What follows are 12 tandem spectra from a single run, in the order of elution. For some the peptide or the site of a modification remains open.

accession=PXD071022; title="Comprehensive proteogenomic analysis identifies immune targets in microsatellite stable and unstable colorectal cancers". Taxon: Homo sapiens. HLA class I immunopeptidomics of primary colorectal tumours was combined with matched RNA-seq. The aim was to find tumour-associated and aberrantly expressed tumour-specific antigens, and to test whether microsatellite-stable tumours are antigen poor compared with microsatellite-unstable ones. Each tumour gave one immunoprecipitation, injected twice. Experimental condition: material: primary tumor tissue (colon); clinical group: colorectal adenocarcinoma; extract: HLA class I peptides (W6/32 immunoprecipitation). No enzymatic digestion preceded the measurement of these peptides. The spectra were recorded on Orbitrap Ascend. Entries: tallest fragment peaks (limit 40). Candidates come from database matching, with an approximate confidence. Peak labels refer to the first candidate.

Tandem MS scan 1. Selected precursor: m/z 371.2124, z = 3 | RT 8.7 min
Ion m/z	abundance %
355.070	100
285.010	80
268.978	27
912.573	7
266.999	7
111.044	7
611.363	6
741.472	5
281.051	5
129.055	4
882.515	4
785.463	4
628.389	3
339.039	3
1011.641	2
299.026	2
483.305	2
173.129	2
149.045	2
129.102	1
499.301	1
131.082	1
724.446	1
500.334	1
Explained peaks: 131.08 is a2, 785.46 is y6, 882.52 is y7
Proposed sequence: SAAPPQEKKR [0.60]
Measured neutral mass: 1110.615 Da

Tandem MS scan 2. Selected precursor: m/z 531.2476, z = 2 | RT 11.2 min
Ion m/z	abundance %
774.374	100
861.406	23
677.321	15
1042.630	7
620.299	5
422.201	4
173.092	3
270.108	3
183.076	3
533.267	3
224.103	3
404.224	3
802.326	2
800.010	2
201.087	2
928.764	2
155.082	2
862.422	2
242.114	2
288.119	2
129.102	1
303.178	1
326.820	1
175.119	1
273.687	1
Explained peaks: 155.08 is int(PG), 173.09 is a2, 175.12 is y1, 183.08 is b2-18, 201.09 is b2, 224.10 is int(SPG-18), 242.11 is int(SPG), 270.11 is b3-18, 288.12 is b3, 303.18 is y2, 404.22 is y3, 422.20 is y8-18^2, 533.27 is y4, 620.30 is y5, 677.32 is y6, 774.37 is y7, 861.41 is y8
Proposed sequence: EASPGSETQR [0.99]
Theoretical neutral mass: 1060.4785 Da | Mass error: +2.0 ppm | Measured neutral mass: 1060.481 Da

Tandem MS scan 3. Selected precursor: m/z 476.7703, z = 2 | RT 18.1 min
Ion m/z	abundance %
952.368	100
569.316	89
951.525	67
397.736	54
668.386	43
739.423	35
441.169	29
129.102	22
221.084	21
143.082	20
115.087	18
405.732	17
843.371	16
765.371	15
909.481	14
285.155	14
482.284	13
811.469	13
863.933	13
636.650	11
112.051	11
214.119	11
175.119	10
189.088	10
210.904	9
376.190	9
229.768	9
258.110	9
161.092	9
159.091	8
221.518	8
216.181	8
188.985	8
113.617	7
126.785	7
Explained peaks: 115.09 is a2, 143.08 is b2, 175.12 is y1, 214.12 is b3, 285.16 is b4, 405.73 is y8^2, 482.28 is y4, 569.32 is y5, 668.39 is y6, 739.42 is y7
Proposed sequence: AAAAVSAVHR [0.99]
Theoretical neutral mass: 951.5250 Da | Mass error: +1.1 ppm | Measured neutral mass: 951.526 Da

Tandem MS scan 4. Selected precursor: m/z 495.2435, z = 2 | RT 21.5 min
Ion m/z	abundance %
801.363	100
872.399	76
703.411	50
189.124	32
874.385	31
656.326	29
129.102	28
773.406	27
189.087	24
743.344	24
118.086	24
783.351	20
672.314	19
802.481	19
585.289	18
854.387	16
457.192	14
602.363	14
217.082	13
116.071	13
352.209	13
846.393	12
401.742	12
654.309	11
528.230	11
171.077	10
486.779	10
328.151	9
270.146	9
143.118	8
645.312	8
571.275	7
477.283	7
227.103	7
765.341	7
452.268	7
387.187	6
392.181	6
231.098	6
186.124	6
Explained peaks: 118.09 is y1, 189.09 is a2, 189.12 is y2, 217.08 is b2, 227.10 is int(PE), 231.10 is int(ET), 328.15 is b3-17, 392.18 is b7-18^2, 457.19 is int(PETE), 528.23 is int(PETEA), 571.28 is b5, 645.31 is y6, 654.31 is b6-18, 672.31 is b6, 773.41 is y7, 783.35 is b7-18, 801.36 is b7, 854.39 is b8-18, 872.40 is b8
Proposed sequence: SEKPETEAV [0.99]
Theoretical neutral mass: 988.4713 Da | Mass error: +1.2 ppm | Measured neutral mass: 988.472 Da

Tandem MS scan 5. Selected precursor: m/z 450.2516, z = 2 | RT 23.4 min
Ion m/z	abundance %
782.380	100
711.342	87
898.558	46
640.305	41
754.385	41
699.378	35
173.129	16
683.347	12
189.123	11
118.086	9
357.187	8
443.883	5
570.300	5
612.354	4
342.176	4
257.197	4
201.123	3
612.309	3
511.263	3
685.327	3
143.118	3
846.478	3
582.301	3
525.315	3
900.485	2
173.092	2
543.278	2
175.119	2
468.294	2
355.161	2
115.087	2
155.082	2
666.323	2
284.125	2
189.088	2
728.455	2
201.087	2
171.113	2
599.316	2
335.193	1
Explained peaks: 173.13 is a2, 175.12 is y1, 201.12 is b2, 468.29 is y4, 525.32 is y5, 612.35 is y6, 699.38 is y7
Proposed sequence: TVSSGPVPR [0.90]
Theoretical neutral mass: 898.4872 Da | Mass error: +1.6 ppm | Measured neutral mass: 898.489 Da
Probably co-isolated: AERPGEAAV/2 at m/z 450.23, with 118.09 is y1, 189.12 is y2, 201.09 is b2, 357.19 is b3, 511.26 is b5, 543.28 is y6, 640.31 is b6, 711.34 is b7, 782.38 is b8

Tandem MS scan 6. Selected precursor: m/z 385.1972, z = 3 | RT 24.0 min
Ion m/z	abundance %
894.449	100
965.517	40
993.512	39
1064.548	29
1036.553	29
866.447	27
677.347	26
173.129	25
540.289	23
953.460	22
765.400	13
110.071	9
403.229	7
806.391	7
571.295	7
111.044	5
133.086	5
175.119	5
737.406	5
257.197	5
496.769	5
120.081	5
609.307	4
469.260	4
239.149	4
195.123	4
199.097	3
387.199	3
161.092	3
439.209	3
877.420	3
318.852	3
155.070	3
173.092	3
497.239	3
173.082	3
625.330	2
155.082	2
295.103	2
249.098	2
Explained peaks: 110.07 is immonium H, 120.08 is immonium F, 173.13 is a2, 175.12 is y1, 403.23 is y3, 540.29 is y4, 677.35 is y5, 806.39 is y6, 953.46 is y7
Proposed sequence: TVFEHHVER [0.99]
Theoretical neutral mass: 1152.5676 Da | Mass error: +1.9 ppm | Measured neutral mass: 1152.570 Da

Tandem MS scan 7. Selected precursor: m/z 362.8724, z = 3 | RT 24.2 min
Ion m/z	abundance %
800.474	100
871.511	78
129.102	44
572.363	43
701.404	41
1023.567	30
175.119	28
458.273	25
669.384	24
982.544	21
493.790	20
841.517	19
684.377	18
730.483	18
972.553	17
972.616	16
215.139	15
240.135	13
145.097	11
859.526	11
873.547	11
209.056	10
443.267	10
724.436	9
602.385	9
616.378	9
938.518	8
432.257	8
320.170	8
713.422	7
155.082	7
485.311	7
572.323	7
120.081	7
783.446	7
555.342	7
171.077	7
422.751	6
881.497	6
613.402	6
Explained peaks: 175.12 is y1, 572.36 is y4, 684.38 is y5-17, 701.40 is y5, 783.45 is y6-17, 800.47 is y6, 871.51 is y7, 972.55 is y8
Proposed sequence: NTAVEQRLR [0.99]
Theoretical neutral mass: 1085.5942 Da | Mass error: +1.1 ppm | Measured neutral mass: 1085.595 Da

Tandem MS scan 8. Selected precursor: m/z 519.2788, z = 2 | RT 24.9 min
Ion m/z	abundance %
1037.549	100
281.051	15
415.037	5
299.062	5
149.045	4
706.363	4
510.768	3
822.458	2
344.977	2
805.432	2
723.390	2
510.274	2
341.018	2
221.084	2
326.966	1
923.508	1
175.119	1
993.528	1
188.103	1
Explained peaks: 175.12 is y1, 188.10 is a2, 510.27 is p-18^2, 510.77 is p-17^2, 706.36 is y6-17, 723.39 is y6, 805.43 is y7-17, 822.46 is y7, 923.51 is y8, 1037.55 is p
Proposed sequence: NTVSSARFR [0.90]
Theoretical neutral mass: 1036.5414 Da | Mass error: +1.6 ppm | Measured neutral mass: 1036.543 Da

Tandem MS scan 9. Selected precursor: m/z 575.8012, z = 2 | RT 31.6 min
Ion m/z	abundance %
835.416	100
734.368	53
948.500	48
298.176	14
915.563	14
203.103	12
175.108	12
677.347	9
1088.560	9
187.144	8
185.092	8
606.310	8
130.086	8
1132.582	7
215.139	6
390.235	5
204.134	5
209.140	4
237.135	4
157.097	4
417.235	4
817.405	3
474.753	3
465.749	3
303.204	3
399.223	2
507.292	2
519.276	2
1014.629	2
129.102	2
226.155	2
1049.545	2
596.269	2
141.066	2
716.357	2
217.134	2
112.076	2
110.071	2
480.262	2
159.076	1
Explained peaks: 129.10 is y1-18, 130.09 is y1-17, 141.07 is int(TG-18), 157.10 is int(VG), 159.08 is int(TG), 175.11 is a2, 185.09 is b2-18, 187.14 is int(TI-28), 203.10 is b2, 204.13 is y2, 215.14 is int(TI), 298.18 is b3-18, 303.20 is y3, 390.24 is y4, 399.22 is b4-18, 417.24 is b4, 465.75 is y10-18^2, 474.75 is y10^2, 519.28 is y5, 606.31 is y6, 677.35 is y7, 716.36 is y8-18, 734.37 is y8, 817.41 is y9-18, 835.42 is y9, 948.50 is y10, 1049.55 is y11
Proposed sequence: TTITGASESVGK [0.99]
Theoretical neutral mass: 1149.5877 Da | Mass error: +0.1 ppm | Measured neutral mass: 1149.588 Da

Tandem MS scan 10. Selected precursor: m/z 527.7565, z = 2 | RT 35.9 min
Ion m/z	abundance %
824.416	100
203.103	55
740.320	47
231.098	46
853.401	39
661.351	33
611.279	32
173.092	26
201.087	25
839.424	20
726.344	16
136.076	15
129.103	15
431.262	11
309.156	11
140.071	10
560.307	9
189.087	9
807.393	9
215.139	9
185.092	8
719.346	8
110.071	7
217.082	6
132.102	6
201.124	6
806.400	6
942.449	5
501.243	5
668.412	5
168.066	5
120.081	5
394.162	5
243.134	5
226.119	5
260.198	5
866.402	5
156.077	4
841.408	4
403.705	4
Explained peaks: 132.10 is y1, 136.08 is immonium Y, 203.10 is a2, 231.10 is b2, 260.20 is y2, 394.16 is b3, 403.71 is y7-18^2, 431.26 is y4, 560.31 is y5, 661.35 is y6, 806.40 is y7-18, 807.39 is y7-17, 824.42 is y7
Proposed sequence: TEYTEGNKL [0.99]
Theoretical neutral mass: 1053.4979 Da | Mass error: +0.6 ppm | Measured neutral mass: 1053.498 Da

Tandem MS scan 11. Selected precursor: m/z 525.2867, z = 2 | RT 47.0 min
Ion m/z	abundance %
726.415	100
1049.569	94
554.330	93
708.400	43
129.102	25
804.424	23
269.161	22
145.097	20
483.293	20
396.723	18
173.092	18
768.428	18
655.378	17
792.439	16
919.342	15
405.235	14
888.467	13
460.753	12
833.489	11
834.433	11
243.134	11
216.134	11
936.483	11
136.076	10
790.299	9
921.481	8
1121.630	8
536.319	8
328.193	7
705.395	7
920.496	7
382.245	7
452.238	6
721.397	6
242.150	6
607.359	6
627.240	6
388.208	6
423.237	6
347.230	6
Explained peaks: 347.23 is y3, 705.40 is y6, 833.49 is y7, 1049.57 is p
Proposed sequence: SEKNMISKL [0.90]
Theoretical neutral mass: 1048.5587 Da | Mass error: +0.2 ppm | Measured neutral mass: 1048.559 Da

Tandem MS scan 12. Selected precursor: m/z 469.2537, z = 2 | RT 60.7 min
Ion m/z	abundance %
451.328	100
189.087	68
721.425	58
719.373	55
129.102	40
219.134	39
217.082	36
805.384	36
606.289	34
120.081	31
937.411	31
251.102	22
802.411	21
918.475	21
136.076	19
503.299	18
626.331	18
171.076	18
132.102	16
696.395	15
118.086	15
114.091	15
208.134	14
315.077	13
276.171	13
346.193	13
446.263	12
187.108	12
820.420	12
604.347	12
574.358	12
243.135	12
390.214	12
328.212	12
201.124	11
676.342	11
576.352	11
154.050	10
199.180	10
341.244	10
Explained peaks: 118.09 is y1, 120.08 is immonium F, 189.09 is a2, 201.12 is y2-18, 217.08 is b2, 219.13 is y2, 276.17 is int(FK), 390.21 is int(FKN), 446.26 is y4, 503.30 is int(FKNI), 574.36 is y5, 606.29 is b5, 719.37 is b6, 721.43 is y6, 802.41 is b7-18, 820.42 is b7
Proposed sequence: SEFKNITV [0.99]
Theoretical neutral mass: 936.4916 Da | Mass error: +1.3 ppm | Measured neutral mass: 936.493 Da